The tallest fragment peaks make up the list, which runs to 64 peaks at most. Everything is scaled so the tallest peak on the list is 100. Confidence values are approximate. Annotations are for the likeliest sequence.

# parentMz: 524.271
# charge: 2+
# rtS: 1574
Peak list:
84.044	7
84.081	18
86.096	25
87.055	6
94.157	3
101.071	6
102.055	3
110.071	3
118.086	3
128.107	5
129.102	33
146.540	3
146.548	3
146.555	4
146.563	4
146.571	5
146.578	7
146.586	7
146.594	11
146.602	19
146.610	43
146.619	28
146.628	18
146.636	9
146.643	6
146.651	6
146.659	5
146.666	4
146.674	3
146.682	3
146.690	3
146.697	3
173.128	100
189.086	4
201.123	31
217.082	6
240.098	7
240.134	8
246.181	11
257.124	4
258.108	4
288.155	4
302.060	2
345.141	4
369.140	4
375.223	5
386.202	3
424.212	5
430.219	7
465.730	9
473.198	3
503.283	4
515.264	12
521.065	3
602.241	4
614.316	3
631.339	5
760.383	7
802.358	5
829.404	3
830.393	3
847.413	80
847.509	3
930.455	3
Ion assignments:
E-H2O immonium: 84.04
K-NH3 immonium: 84.08
L/I immonium: 86.10
Q immonium: 101.07
E immonium: 102.06
y1: 118.09
a2: 173.13
int(SE-CO): 189.09
b2: 201.12
int(SE): 217.08
int(EQ-H2O): 240.10
y2: 246.18
int(QQ): 257.12
int(EQ): 258.11
b3: 288.16
int(SEQ): 345.14
y3: 375.22
int(QEK): 386.20
y7++: 424.21
b8++: 465.73
int(SEQQ): 473.20
y4: 503.28
precursor-H2O++: 515.26
y5-NH3: 614.32
y5: 631.34
y6: 760.38
b7: 802.36
y7-H2O: 829.40
y7-NH3: 830.39
y7: 847.41
b8: 930.46
Putative peptide: SLSEQQEKV
Posterior probability: 99%
Other candidates: none in contention
Modified residues: none
Formula: C43H74N12O18
Calculated monoisotopic mass: 1046.5244 Da
Intensity explained: 59%
Bond coverage: 7 of 8
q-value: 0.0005
Source protein: Protein bicaudal D homolog 2 (BICD2, Q8TD16)
Taxon: Homo sapiens
Precursor neutral mass: 1046.527 Da
Stretches of unproven order: S1-L2

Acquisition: The specimen is from Homo sapiens. Experimental condition: run type: fraction series; strain: SK-N-MC expressing HLA-A*02:01; material: cells; health: Ewing sarcoma; treatment: interferon gamma; dose: 100 IU/mL; time: 24 h; extract: HLA class I peptides (bb7.2 immunoprecipitation); fraction: 10. Keep in mind that nobody digested this sample with a protease before measuring it. Note that the data were acquired on Orbitrap Fusion with HCD fragmentation.